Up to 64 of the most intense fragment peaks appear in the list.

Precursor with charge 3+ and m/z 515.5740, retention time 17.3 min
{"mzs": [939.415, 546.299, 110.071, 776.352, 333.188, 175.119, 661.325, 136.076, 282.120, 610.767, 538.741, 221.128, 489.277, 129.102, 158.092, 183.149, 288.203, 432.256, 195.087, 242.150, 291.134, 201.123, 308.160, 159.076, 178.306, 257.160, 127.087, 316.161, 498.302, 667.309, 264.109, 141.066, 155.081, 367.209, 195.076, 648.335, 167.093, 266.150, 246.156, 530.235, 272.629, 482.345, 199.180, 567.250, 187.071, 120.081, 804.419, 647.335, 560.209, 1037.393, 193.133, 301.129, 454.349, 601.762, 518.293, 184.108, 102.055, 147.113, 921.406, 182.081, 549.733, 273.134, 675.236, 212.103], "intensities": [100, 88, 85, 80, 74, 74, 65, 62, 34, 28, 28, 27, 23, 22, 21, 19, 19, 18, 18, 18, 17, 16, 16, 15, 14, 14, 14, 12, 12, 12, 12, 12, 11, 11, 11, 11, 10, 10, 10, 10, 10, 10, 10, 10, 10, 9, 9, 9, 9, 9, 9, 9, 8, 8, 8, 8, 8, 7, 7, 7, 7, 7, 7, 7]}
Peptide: NPLSGHYDDGGVSAR
Chance of being right: 0.99
Modifications: none
Monoisotopic mass: 1543.7015 Da
Intensity explained: 72%
Bond coverage: 13 of 14
Protein match: Tyrosinase copper-binding domain-containing protein (O3P69_015363, A0AAW0T582)
Protein positions: 62-76
Species: Scylla paramamosain
Observed mass: 1543.700 Da
Cleavage: one end was not made by the enzyme
Assigned peaks: 175.12 y1, 246.16 y2, 333.19 y3, 432.26 y4, 489.28 y5, 546.30 y6, 661.33 y7, 776.35 y8, 939.42 y9, 538.74 y10²⁺, 567.25 y11²⁺, 610.77 y12²⁺, 667.31 y13²⁺, 212.10 b2, 158.09 y1-NH3, 316.16 y3-NH3, 921.41 y9-H2O, 601.76 y12-H2O²⁺, 195.08 b2-NH3, 308.16 b3-NH3, 184.11 a2, 141.07 int. SA-H2O, 159.08 int. SA, 167.09 int. GH-CO, 195.09 int. GH, 201.12 int. LS, 264.11 int. SGH-H2O, 273.13 int. HY-CO, 282.12 int. SGH, 301.13 int. HY, 110.07 imm H, 136.08 imm Y

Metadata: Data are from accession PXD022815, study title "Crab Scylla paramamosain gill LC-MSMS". Species of origin: Scylla paramamosain. The digesting enzyme was trypsin. The fragmentation method was HCD, and the measurements were made on Orbitrap Fusion Lumos.